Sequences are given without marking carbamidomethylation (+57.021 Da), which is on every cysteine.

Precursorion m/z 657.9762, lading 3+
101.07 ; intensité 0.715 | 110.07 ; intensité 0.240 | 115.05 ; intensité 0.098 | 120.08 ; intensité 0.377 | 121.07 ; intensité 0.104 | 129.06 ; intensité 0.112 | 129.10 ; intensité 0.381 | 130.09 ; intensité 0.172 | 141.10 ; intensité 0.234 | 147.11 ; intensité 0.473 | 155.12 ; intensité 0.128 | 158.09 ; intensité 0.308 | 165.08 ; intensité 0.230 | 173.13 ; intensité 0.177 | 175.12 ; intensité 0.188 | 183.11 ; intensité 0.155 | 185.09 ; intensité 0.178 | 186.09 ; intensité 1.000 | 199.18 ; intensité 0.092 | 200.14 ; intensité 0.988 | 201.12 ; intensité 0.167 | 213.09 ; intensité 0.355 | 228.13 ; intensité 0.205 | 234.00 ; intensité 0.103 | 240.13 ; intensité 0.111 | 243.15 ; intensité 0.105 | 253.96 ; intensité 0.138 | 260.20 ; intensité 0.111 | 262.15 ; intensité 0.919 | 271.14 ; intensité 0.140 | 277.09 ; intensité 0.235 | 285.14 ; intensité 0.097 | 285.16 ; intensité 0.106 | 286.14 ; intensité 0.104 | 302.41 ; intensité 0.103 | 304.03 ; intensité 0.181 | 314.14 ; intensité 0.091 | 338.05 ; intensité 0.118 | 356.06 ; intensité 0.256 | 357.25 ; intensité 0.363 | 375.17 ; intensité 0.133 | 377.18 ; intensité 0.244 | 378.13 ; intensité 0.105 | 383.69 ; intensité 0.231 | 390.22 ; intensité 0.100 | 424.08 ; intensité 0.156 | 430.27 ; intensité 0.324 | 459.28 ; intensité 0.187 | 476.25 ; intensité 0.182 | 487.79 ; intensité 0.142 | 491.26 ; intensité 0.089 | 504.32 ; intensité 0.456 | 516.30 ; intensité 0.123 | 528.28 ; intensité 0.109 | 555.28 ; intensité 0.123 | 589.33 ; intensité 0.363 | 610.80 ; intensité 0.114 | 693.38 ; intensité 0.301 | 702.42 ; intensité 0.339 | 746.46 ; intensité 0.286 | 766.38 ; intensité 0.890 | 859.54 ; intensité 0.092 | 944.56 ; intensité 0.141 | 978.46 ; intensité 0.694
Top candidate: NIM(ox)ETFK(gg)PDPNSSSFK
Assignment confidence: strong, 90%
Formula: C85H130N22O30S
Error: +1.2 ppm
Bond coverage: 7 of 15
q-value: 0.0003
Protein: TNF receptor-associated factor 5 (TRAF5, O00463)
Organism: Homo sapiens
Residues the ladder does not order: N1-I2, E4-F6, P8-D9, P10-N11, S12-F15
Assigned peaks:
ion	m/z
F immonium	120.08
y1-H2O	129.10
y1-NH3	130.09
y1	147.11
a2	200.14
b2	228.13
b3	375.17
int. M(ox)ET	378.13
y7++	383.69
int. TFK(gg)	491.26
y5	555.28
y10++	610.80
y7	766.38
y9	978.46

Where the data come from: Material from Homo sapiens was analysed. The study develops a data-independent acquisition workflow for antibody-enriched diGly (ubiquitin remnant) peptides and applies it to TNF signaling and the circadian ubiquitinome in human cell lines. The sample: strain: U2OS; material: cells; treatment: MG132 (proteasome inhibitor); dose: 10 µM; time: 4 h; medium: DMEM with 10% fetal bovine serum; extract: diGly (K-ε-GG) antibody enrichment; fraction: pool P2. The proteins underwent trypsin digestion. Run on Q Exactive, fragmented with HCD.